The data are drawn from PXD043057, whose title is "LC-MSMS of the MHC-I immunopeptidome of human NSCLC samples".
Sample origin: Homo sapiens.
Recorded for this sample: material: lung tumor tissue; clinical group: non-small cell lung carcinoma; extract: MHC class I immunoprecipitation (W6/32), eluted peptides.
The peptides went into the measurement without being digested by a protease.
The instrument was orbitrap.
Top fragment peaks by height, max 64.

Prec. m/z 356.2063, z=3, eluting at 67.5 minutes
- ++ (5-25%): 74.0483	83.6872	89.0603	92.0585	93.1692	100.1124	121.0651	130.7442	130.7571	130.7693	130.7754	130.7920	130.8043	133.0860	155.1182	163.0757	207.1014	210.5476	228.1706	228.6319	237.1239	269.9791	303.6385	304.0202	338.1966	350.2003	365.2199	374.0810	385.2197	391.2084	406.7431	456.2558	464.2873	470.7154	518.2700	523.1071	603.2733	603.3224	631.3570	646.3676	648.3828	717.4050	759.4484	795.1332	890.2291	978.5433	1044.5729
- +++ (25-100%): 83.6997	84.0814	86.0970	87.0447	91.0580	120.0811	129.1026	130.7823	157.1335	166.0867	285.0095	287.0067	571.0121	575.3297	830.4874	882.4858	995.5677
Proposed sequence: AIRDFVKAF
Confidence: confident
Other contenders: nothing close
Mods: none; Chemical formula: C51H79N13O12; Calculated monoisotopic mass: 1065.5971 Da; Intensity explained: 36%; Bonds covered: 7 of 8; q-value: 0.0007; Protein: Chromodomain Y-like protein 2 (CDYL2, Q8N8U2); Protein positions: 334-342
Fragment ions: 166.09 y1; 237.12 y2; 365.22 y3; 464.29 y4; 882.49 y7; 995.57 y8; 456.26 b4; 228.63 b4^2; 603.32 b5; 830.49 b7; 978.54 y8-17; 406.74 b7-18^2; 157.13 a2; 575.33 a5; 350.20 precursor-18^3; 385.22 int. IRD; 518.27 int. RDFV; 84.08 Imm-K-17; 86.10 Imm-L/I; 120.08 Imm-F